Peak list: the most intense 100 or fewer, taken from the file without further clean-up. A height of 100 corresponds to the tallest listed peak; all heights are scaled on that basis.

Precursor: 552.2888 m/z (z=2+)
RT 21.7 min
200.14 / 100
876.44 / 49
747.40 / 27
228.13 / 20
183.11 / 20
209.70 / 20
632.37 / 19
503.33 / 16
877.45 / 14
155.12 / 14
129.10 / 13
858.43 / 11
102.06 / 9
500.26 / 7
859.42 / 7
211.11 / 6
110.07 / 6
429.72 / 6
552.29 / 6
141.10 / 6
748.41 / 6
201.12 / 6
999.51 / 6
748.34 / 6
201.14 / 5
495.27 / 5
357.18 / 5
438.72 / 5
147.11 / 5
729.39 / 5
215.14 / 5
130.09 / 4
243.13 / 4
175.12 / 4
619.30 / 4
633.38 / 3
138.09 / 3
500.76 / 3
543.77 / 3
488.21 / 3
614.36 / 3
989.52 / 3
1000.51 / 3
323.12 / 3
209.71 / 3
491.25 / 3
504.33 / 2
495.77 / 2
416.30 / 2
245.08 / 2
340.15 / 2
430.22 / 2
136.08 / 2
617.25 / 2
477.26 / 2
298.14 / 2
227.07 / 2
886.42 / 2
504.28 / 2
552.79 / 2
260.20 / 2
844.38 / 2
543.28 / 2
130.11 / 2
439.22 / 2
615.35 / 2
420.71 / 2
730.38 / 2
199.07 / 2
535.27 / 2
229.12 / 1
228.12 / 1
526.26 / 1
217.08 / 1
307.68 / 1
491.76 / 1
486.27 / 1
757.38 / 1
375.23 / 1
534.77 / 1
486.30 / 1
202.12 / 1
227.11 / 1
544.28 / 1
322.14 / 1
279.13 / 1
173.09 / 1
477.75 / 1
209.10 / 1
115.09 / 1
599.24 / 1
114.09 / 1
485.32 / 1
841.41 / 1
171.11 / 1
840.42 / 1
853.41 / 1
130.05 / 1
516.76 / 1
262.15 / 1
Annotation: 147.11 -> y1; 260.20 -> y2; 416.30 -> y3; 503.33 -> y4; 632.37 -> y5; 747.40 -> y6; 876.44 -> y7; 438.72 -> y7²⁺; 989.52 -> y8; 495.27 -> y8²⁺; 228.13 -> b2; 357.18 -> b3; 844.38 -> b7; 129.10 -> y1-H2O; 130.09 -> y1-NH3; 485.32 -> y4-H2O; 486.30 -> y4-NH3; 614.36 -> y5-H2O; 615.35 -> y5-NH3; 307.68 -> y5-H2O²⁺; 729.39 -> y6-H2O; 858.43 -> y7-H2O; 859.42 -> y7-NH3; 429.72 -> y7-H2O²⁺; 486.27 -> y8-H2O²⁺; 211.11 -> b2-NH3; 340.15 -> b3-NH3; 200.14 -> a2; 543.28 -> prec-H2O²⁺; 543.77 -> prec-NH3²⁺; 552.29 -> prec²⁺; 199.07 -> int(ES-H2O); 215.14 -> int(LE-CO); 217.08 -> int(ES); 227.07 -> int(ED-H2O); 243.13 -> int(LE); 245.08 -> int(ED); 488.21 -> int(DESR); 102.06 -> imm. E; 130.11 -> y1-H2O 13C; 201.14 -> a2 13C; 430.22 -> y7-H2O²⁺ 13C; 439.22 -> y7²⁺ 13C; 495.77 -> y8²⁺ 13C; 504.33 -> y4 13C; 544.28 -> prec-NH3²⁺ 13C; 552.79 -> prec²⁺ 13C; 633.38 -> y5 13C; 877.45 -> y7 13C
Suggested sequence: NLEDESRLK
Certainty: near certain
Modifications: none | Formula: C45H78N14O18 | Share of listed intensity explained: 70%

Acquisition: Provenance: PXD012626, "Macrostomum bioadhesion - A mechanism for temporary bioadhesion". Derived from Macrostomum lignano. The sample: strain: DV1. The proteins had been digested by trypsin. Spectra were acquired by HCD fragmentation; the instrument was Q Exactive.